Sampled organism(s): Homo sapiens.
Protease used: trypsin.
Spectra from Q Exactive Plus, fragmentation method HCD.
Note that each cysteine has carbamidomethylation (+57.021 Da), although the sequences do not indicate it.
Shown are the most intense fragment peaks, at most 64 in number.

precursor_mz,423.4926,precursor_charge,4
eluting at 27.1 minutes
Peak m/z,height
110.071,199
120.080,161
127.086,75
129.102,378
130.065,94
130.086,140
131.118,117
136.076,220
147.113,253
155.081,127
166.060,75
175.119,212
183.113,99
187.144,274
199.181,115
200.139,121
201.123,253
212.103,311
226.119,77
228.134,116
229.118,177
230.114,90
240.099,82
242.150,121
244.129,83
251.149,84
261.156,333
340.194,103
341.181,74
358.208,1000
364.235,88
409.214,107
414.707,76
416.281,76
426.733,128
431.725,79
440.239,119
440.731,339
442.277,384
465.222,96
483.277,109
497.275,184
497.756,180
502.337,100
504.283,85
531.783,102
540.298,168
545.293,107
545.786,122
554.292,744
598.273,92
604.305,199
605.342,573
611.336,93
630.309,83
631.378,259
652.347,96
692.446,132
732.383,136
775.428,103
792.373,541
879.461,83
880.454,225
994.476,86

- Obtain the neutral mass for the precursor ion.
  Computed: 1689.941 Da. Method: (m/z − 1.00728) × 4.

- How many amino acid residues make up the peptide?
  Number of residues: 15.

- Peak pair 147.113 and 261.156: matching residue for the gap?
  The difference is 114.043, which corresponds to asparagine (N), residue mass 114.043.

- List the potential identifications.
  LDSGKELHINLIPNK
Probability: 0.99
Alternative assignments: none found

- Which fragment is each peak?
  358.208 [y3], 554.292 [b10^2], 129.102 [y1-18], 440.731 [b8^2], 261.156 [y2], 201.123 [a2], 147.113 [y1], 880.454 [b8], 110.071 [H immonium], 497.275 [b9^2], 229.118 [b2], 130.086 [y1-17], 545.786 [b10-17^2], 545.293 [b10-18^2], 364.235 [internal LHI], 244.129 [y2-17], 630.309 [b6], 431.725 [b8-18^2], 341.181 [y3-17]

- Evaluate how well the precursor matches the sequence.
  theoretical_mz=423.4926; error=0.0 ppm.

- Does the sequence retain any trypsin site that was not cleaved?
  1 left uncut: after K5.

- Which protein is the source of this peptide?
  Heat shock protein HSP 90-alpha A2 (HSP90AA2P, Q14568), residues 70 to 84 (shared; other genes: 1).

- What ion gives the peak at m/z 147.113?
  m/z: 147.113 | Ion: y1 | Description: the last residue (K), charge 1+